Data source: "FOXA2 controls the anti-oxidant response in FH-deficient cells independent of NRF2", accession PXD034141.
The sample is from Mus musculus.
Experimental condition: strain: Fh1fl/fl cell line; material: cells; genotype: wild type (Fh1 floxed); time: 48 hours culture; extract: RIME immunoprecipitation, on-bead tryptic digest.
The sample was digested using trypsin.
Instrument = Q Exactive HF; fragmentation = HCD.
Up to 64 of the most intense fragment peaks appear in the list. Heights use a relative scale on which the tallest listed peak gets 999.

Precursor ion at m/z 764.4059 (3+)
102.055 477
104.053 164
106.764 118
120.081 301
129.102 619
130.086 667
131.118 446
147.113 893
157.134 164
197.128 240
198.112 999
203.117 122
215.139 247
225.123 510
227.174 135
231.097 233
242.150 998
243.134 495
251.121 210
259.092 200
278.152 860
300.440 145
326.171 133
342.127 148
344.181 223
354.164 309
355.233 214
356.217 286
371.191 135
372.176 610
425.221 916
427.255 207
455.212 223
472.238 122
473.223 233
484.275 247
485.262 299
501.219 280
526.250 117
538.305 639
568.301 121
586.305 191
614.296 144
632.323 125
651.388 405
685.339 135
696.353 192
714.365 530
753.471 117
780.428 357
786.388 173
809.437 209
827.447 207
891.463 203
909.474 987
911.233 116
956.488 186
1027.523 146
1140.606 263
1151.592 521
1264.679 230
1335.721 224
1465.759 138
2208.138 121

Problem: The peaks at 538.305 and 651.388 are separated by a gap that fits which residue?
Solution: Gap: 113.083 | Match: leucine or isoleucine (L/I) | Residue mass: 113.084

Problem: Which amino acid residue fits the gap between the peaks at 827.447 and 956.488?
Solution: Difference 129.041, in line with glutamate (E) (residue mass 129.043).

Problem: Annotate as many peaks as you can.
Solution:
y(1) +K	147.113
y(2) +M	278.152
y(3) +F	425.221
y(4) +L	538.305
y(5) +L	651.388
y(6) +E	780.428
y(7) +E	909.474
y(8) +K[+114.0317]	1151.592
y(9) +L	1264.679
y(10) +A	1335.721
b(2) +LQ	242.150
b(3) +L	355.233
b(4) +E	484.275
b(6) +TE	714.365
b(7) +I	827.447
b(8) +E	956.488
b(9) +A	1027.523
b(10) +L	1140.606
y(1)-H2O	129.102
y(1)-NH3	130.086
y(7)-H2O	891.463
b(2)-NH3	225.123
b(5)-NH3	568.301
b(6)-H2O	696.353
b(7)-H2O	809.437
internal LE-CO	215.139
internal LL	227.174
internal ET	231.097
internal LE	243.134
internal EE	259.092
internal LET-H2O	326.171
internal LET	344.181
internal K[+114.0317]E-H2O	354.164
internal LK[+114.0317]	356.217
internal QLE	371.191
internal K[+114.0317]E	372.176
internal ALK[+114.0317]	427.255
internal QLET	472.238
internal LETE	473.223
internal LK[+114.0317]E	485.262
internal K[+114.0317]EE	501.219
E immonium	102.055
M immonium	104.053
F immonium	120.081

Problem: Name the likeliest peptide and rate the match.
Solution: LQLETEIEALK[+114.0317]EELLFMK [90%]

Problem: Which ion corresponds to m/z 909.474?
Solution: The m/z 909.474 peak is y(7), meaning the last 7 residues (EELLFMK), charge 1+.

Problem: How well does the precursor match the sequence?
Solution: The mass error is -2.6 ppm, as the calculated m/z is 764.4079.